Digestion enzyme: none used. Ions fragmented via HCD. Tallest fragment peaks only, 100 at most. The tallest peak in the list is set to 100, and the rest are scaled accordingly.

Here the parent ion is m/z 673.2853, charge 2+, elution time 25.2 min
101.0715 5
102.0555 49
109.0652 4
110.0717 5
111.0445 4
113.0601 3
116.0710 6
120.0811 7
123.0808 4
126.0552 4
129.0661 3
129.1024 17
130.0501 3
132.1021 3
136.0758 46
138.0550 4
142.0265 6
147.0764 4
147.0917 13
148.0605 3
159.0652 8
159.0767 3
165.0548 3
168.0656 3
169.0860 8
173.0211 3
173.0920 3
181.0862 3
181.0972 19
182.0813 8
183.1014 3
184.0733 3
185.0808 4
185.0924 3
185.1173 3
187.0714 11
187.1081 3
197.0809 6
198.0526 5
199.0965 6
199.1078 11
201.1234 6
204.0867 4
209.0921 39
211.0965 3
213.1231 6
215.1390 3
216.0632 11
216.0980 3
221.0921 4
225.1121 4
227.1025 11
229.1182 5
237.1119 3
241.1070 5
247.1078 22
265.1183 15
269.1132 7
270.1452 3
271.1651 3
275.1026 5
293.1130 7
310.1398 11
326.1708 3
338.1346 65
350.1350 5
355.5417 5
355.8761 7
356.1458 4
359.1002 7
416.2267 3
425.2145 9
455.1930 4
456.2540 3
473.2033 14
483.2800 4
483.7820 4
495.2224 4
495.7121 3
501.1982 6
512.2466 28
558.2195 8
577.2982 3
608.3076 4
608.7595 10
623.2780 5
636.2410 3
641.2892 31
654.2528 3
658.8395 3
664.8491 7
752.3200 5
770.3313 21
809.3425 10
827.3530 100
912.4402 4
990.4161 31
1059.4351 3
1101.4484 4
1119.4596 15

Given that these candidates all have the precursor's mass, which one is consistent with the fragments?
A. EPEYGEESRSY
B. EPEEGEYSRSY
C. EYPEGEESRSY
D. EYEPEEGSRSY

Choose A, EPEYGEESRSY. b and y ions matched: 13 for A, 10 for B, 9 for C and 7 for D.

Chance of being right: 99%
Marked peaks: {"182.0813": "y1", "269.1132": "y2", "425.2145": "y3", "512.2466": "y4", "641.2892": "y5", "770.3313": "y6", "827.3530": "y7", "990.4161": "y8", "495.7121": "y8(2+)", "1119.4596": "y9", "608.7595": "y10(2+)", "227.1025": "b2", "356.1458": "b3", "495.2224": "y4-NH3", "623.2780": "y5-H2O", "752.3200": "y6-H2O", "809.3425": "y7-H2O", "1101.4484": "y9-H2O", "209.0921": "b2-H2O", "338.1346": "b3-H2O", "501.1982": "b4-H2O", "558.2195": "b5-H2O", "1059.4351": "b9-H2O", "102.0555": "a1", "199.1078": "a2", "159.0767": "internal GE-CO", "187.0714": "internal GE", "221.0921": "internal YG", "265.1183": "internal EY-CO", "275.1026": "internal EY-H2O", "293.1130": "internal EY", "350.1350": "internal EYG", "136.0758": "imm. Y"}